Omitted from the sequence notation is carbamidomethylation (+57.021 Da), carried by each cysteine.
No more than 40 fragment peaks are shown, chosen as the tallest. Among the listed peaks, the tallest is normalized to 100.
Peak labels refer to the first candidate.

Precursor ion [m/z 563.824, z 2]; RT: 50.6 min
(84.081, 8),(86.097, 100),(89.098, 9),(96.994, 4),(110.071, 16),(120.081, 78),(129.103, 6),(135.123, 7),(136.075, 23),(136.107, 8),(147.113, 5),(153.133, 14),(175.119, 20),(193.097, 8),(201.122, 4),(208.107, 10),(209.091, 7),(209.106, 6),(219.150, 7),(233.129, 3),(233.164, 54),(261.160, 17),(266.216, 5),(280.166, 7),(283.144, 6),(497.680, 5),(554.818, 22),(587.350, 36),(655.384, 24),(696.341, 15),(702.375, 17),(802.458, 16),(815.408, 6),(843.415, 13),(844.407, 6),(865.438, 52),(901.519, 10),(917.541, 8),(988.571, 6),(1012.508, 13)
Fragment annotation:
y1: 153.13
y2: 266.22
y6: 655.38
y7: 802.46
y8: 901.52
y1-H2O: 135.12
y1-NH3: 136.11
b2-H2O: 208.11
b2-NH3: 209.09
b7-H2O: 696.34
b8-H2O: 843.42
precursor-H2O^2+: 554.82
FI-CO internal: 233.16
FI internal: 261.16
L/I immonium: 86.10
F immonium: 120.08
Possible identities:
#1 QPVFGANFIK[Label:13C(6)] (very high)
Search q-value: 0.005; Organism: Mus musculus; Precursor neutral mass: 1125.633 Da

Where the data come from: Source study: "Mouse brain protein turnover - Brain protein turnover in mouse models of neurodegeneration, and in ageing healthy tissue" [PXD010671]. Sample origin: Mus musculus. Recorded for this sample: medium: heavy lysine (13C6-lysine) diet. The protease here was trypsin. The instrument in this experiment was Q Exactive; ions were fragmented by HCD.